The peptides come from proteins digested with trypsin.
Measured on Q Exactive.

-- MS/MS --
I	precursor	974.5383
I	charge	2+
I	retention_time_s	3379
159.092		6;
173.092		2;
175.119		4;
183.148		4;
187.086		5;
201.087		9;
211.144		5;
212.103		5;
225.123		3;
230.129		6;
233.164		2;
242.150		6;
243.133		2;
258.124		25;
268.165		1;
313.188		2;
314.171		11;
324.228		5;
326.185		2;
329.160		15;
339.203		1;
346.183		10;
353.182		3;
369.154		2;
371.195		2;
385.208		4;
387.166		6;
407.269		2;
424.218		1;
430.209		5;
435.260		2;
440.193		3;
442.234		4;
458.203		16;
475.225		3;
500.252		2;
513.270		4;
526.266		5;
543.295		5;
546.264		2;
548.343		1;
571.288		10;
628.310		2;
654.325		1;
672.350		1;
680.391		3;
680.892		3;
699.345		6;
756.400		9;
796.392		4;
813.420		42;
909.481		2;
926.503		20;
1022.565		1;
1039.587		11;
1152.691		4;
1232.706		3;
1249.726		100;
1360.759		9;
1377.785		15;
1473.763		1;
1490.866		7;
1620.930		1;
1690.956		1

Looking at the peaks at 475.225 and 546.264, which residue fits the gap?
gap=71.039; residue=alanine (A); residue mass=71.037

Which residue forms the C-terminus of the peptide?
Arginine, i.e. R.

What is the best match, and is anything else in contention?
#1 AWAELQPLLIGPLAEGNR (0.99)

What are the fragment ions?
1249.726 → y12
813.420 → y8
258.124 → b2
926.503 → y9
458.203 → b4
1377.785 → y13
329.160 → b3
314.171 → int(AEL)
1039.587 → y10
571.288 → b5
346.183 → y3
1360.759 → y13-NH3
201.087 → int(AE)
756.400 → y7
1490.866 → y14
242.150 → int(LQ)
230.129 → a2
699.345 → b6
387.166 → int(WAE)
159.092 → immonium W
430.209 → a4
543.295 → a5
211.144 → int(PL)
324.228 → int(PLL)
175.119 → y1
796.392 → b7
183.148 → int(PL-CO)
440.193 → b4-H2O
1232.706 → y12-NH3
475.225 → y4
680.892 → y13-H2O++ isotope
225.123 → int(EL-H2O)
680.391 → y13-H2O++
243.133 → int(EL)
546.264 → y5
369.154 → int(WAE-H2O)
500.252 → int(WAEL)
909.481 → b8
173.092 → int(AE-CO)
339.203 → int(LQP)
268.165 → int(IGP)
1690.956 → y16
1022.565 → b9